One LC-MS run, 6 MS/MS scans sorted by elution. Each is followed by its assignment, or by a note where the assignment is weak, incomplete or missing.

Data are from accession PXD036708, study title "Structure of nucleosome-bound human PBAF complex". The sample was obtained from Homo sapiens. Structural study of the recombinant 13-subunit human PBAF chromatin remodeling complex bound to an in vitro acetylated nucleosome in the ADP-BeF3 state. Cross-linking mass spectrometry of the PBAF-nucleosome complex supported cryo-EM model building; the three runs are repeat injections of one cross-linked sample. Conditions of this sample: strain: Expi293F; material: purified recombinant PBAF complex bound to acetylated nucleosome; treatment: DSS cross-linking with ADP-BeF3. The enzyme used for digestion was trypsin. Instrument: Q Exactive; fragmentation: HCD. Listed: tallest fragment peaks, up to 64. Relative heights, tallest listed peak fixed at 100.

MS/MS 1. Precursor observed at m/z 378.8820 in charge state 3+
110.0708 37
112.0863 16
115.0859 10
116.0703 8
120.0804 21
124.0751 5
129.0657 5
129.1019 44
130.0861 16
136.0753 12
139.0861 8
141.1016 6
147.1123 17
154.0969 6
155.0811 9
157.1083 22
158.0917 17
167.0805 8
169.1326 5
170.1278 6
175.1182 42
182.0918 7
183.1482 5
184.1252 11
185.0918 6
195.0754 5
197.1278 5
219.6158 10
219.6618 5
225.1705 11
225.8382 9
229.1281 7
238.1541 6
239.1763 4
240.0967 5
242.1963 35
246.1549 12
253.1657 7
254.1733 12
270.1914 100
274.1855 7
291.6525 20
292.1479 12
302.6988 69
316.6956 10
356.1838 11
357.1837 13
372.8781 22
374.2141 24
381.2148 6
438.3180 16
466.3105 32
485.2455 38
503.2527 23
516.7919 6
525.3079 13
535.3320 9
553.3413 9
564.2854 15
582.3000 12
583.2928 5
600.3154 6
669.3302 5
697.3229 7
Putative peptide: RIPVSPE[-18.0106]QAR
Confidence: 60%
Competing matches: RIPVS[-18.0106]PEQAR [5%]
Too few site-determining ions to place the modification firmly.
Peak identities for the leading candidate:
ion	m/z
b2	270.1914
y1	175.1182
y4	485.2455
a2	242.1963
b4	466.3105
y3	374.2141
y1-H2O	157.1083
precursor-H2O(3+)	372.8781
y5(2+)	291.6525
y1-NH3	158.0917
imm. R-NH3	112.0863
a4	438.3180
y5-H2O	564.2854
y3-NH3	357.1837
y2	246.1549
y5	582.3000
b3(2+)	184.1252
b6-H2O(2+)	316.6956
b5	553.3413
b5-H2O	535.3320
int. SP-H2O	167.0805
y2-NH3	229.1281
b2-NH3	253.1657
int. SP	185.0918
b7(2+)	381.2148
y6	669.3302
int. E[-18.0106]Q	240.0967
int. PV	197.1278
int. PV-CO	169.1326

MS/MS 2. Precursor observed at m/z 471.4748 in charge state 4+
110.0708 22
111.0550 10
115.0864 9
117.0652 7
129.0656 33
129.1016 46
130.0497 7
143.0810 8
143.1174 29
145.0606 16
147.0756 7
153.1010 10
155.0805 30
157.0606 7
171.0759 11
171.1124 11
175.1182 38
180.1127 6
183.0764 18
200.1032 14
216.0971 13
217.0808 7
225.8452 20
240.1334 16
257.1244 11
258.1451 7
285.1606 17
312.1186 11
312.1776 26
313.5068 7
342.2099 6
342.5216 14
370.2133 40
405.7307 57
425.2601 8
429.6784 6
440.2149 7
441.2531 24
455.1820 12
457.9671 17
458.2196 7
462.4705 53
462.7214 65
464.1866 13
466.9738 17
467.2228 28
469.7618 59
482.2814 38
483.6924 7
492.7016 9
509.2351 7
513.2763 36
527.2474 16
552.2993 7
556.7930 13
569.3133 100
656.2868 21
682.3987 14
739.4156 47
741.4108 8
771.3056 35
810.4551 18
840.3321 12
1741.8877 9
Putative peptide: [-18.0106]-EAEKSEDSSGAAGLSGLHR
Confidence: 70%
Peak identities:
ion	m/z
y5	569.3133
y10(2+)	469.7618
y8(2+)	405.7307
y7	739.4156
y7(2+)	370.2133
y1	175.1182
y4	482.2814
y11(2+)	513.2763
b7	771.3056
int. GA	129.0656
a2	155.0805
int. GL-CO	143.1174
precursor-NH3(4+)	467.2228
y2	312.1776
y9(2+)	441.2531
imm. H	110.0708
b6	656.2868
b2	183.0764
y8	810.4551
precursor-H2O(4+)	466.9738
y5(2+)	285.1606
int. EK-H2O	240.1334
b5	527.2474
int. SG	145.0606
y11(3+)	342.5216
int. GAA	200.1032
y6	682.3987
int. SGA	216.0971
y12(2+)	556.7930
b9-H2O(2+)	464.1866
b8-H2O	840.3321
int. GAAG	257.1244
b3	312.1186
int. GL	171.1124
int. AA-CO	115.0864
b10-H2O(2+)	492.7016
int. AA	143.0810
y3	425.2601
int. EK	258.1451
int. SG-CO	117.0652
b4	440.2149
int. SE	217.0808
b5-H2O	509.2351
y10(3+)	313.5068
b8(2+)	429.6784

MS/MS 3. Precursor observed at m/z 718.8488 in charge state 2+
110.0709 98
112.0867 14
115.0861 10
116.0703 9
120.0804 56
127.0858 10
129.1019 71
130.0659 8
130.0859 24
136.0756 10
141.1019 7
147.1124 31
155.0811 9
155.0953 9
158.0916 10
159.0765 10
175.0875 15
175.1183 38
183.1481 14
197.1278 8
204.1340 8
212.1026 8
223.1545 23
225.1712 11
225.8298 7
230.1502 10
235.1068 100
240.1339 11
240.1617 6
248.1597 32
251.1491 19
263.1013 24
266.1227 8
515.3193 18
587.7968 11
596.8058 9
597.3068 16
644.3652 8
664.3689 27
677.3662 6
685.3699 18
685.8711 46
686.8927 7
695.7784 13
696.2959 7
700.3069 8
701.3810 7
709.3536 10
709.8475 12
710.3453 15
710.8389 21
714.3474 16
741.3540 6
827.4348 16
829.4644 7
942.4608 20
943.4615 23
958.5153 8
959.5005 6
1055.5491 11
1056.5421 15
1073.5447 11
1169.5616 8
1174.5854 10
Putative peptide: DFTDEK[+57.0215]EGPITK
Confidence: 20%
Competing matches: DFTDEKE[+57.0215]GPITK [15%]
Too few site-determining ions to place the modification firmly.
Peak identities for the leading candidate:
ion	m/z
a2	235.1068
y1-H2O	129.1019
imm. F	120.0804
y2	248.1597
y1	147.1124
b2	263.1013
y1-NH3	130.0859
y5	515.3193
precursor-H2O(2+) isotope	710.3453
precursor-H2O(2+)	709.8475
y9	1073.5447
y10(2+)	587.7968
y9-H2O	1055.5491
y10	1174.5854
y2-H2O	230.1502
y6	644.3652
y8	958.5153
y7	829.4644

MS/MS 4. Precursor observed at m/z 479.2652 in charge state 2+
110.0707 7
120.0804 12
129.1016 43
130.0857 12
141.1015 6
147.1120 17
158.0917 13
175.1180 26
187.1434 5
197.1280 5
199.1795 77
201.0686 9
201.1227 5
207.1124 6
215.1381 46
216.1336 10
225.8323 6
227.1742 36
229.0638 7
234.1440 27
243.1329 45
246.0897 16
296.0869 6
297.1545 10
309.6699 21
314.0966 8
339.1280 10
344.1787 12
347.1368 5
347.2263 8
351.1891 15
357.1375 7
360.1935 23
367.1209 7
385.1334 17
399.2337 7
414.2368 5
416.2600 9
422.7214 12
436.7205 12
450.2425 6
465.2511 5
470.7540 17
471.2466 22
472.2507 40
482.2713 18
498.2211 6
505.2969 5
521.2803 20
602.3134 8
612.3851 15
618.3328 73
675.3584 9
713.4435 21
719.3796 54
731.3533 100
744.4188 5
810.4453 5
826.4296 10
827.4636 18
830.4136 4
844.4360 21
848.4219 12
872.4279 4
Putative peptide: LLED[-18.0106]SALSK
Confidence: 80%
Competing matches: LLE[-18.0106]DSALSK [5%]
Too few site-determining ions to place the modification firmly.
Peak identities for the leading candidate:
ion	m/z
y7	731.3533
a2	199.1795
y1-H2O	129.1016
b2	227.1742
y2	234.1440
y8	844.4360
y1	147.1120
int. ED[-18.0106]SA	385.1334
precursor-NH3(2+)	470.7540
y8(2+)	422.7214
y1-NH3	130.0857
y2-H2O	216.1336
y8-H2O	826.4296
int. ED[-18.0106]S	314.0966
y3	347.2263
y6	602.3134
int. ED[-18.0106]S-H2O	296.0869
y4-NH3(2+)	201.1227
y5	505.2969

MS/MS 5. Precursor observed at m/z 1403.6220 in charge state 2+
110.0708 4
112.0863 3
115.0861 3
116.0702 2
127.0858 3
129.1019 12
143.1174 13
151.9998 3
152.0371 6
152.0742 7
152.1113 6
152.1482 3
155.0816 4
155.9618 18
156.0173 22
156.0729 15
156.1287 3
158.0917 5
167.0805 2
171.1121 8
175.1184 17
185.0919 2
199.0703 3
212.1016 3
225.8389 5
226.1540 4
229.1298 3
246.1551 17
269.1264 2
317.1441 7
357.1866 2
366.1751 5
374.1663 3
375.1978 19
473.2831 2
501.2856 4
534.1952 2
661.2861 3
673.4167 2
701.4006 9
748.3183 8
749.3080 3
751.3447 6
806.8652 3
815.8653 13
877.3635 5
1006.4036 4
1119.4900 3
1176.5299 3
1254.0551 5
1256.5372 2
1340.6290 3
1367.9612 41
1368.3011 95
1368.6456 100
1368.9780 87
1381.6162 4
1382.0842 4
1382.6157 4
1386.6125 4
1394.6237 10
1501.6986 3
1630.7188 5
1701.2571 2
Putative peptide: GLESSGIAGTTSDEPERIEESGNDEAR
Confidence: 90%
Peak identities:
ion	m/z
y3	375.1978
y1	175.1184
y2	246.1551
a2	143.1174
y14(2+)	815.8653
precursor-H2O(2+)	1394.6237
b2	171.1121
y7	748.3183
y13(2+)	751.3447
y14	1630.7188
y1-NH3	158.0917
y8	877.3635
y24(2+)	1254.0551
y9	1006.4036
y12-H2O	1386.6125
b13	1176.5299
imm. R-NH3	112.0863
y10	1119.4900
y2-NH3	229.1298
y6	661.2861
y14-H2O(2+)	806.8652
y3-H2O	357.1866

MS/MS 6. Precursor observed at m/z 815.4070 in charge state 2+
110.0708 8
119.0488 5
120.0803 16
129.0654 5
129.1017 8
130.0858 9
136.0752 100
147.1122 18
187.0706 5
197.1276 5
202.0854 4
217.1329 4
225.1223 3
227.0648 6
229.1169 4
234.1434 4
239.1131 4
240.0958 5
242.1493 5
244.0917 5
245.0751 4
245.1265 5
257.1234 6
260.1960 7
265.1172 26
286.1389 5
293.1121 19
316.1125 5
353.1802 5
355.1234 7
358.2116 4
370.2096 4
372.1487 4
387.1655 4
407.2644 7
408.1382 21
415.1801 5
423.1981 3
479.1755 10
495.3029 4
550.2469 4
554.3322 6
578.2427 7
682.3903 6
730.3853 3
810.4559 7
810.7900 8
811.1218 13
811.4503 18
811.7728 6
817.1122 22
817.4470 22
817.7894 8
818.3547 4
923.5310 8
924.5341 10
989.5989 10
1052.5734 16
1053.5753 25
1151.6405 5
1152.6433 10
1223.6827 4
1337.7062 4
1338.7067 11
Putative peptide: YEDAVELQQFFIK
Confidence: 99%
Peak identities:
ion	m/z
imm. Y	136.0752
a2	265.1172
b3	408.1382
b2	293.1121
y1	147.1122
y8	1052.5734
imm. F	120.0803
b4	479.1755
y1-NH3	130.0858
y1-H2O	129.1017
y7	923.5310
y2	260.1960
y3	407.2644
b5	578.2427
y4	554.3322
int. QQ	257.1234
int. ED-H2O	227.0648
y5	682.3903
y9	1151.6405
int. DA	187.0706
int. LQ	242.1493
int. DAV	286.1389
int. EDAV	415.1801
int. EDA	316.1125
y11	1337.7062
int. VE	229.1169
a5	550.2469
int. ED	245.0751
int. LQQ	370.2096
int. QFF	423.1981